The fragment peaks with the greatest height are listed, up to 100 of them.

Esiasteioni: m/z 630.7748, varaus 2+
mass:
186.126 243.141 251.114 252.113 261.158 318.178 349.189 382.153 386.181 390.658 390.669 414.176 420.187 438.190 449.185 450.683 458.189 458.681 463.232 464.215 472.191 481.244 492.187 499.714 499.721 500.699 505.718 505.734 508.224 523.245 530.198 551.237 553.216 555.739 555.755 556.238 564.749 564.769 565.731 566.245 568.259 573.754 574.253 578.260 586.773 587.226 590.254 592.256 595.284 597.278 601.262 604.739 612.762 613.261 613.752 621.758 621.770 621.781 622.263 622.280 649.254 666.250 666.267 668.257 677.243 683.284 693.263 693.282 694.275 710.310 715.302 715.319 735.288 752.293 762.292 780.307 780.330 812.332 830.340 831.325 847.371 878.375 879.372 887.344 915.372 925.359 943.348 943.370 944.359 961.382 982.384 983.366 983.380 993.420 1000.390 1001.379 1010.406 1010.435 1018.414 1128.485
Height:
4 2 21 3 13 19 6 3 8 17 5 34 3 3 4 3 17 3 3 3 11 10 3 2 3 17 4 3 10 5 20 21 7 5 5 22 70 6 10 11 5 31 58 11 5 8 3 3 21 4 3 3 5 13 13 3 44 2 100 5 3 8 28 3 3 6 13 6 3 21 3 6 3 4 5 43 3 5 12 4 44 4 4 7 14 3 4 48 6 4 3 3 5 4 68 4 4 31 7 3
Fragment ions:
261.158,y2
318.178,y3
481.244,y4
595.284,y5
710.310,y6
847.371,y7
1010.435,y8
505.718,y8^2+
574.253,y9^2+
251.114,b2
414.176,b3
551.237,b4
666.267,b5
780.307,b6
390.658,b6^2+
943.370,b7
472.191,b7^2+
1000.390,b8
500.699,b8^2+
1128.485,b9
564.749,b9^2+
463.232,y4-H2O
464.215,y4-NH3
578.260,y5-NH3
693.282,y6-NH3
830.340,y7-NH3
993.420,y8-NH3
565.731,y9-NH3^2+
762.292,b6-H2O
925.359,b7-H2O
982.384,b8-H2O
983.366,b8-NH3
492.187,b8-NH3^2+
555.739,b9-H2O^2+
556.238,b9-NH3^2+
386.181,a3
523.245,a4
915.372,a7
621.770,p-H2O^2+
622.263,p-NH3^2+
186.126,int GK
349.189,int YGK
438.190,int HYH
530.198,int YHDN
553.216,int HYHD
Sequences that fit:
1) [Acetyl]-AHYHDNYGKN (0.99)
Mods: acetylation on the N-terminus | Calculated monoisotopic mass: 1259.5319 Da | Explained intensity: 75% | Bond coverage: 9 of 9 | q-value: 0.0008 | Taxon: Mus musculus

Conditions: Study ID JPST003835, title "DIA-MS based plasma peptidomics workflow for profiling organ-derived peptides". Source species: Mus musculus. Sample conditions: material: liver; extract: endogenous peptide extract. Digestion protocol: none (no protease). MS/MS acquired on timsTOF HT.